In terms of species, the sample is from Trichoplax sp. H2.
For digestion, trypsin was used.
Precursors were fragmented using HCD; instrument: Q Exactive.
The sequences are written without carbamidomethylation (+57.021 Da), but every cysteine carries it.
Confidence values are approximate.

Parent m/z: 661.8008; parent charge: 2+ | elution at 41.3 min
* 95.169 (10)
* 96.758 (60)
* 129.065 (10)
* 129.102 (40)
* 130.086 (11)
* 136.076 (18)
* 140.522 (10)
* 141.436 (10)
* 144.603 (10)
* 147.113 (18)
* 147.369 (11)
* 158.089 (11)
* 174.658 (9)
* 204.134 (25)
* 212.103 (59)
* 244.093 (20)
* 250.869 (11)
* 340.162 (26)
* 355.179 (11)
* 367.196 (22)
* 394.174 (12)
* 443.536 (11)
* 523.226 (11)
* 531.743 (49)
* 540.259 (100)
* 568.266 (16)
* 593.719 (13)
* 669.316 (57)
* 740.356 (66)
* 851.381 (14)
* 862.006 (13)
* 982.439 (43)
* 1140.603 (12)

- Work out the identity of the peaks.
  y1 +K (147.113) | y2 +G (204.134) | y3 +Y (367.196) | y5 +SN (568.266) | y6 +T (669.316) | y7 +A (740.356) | y10++ +PNQ (540.259) | b2 +AG (129.065) | b3 +D (244.093) | y1-H2O (129.102) | y1-NH3 (130.086) | y8-NH3 (851.381) | y10-NH3++ (531.743) | int. PN (212.103) | int. PNQ (340.162) | Y immonium (136.076)

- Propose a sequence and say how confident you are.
  AGDPNQATSNYGK 99%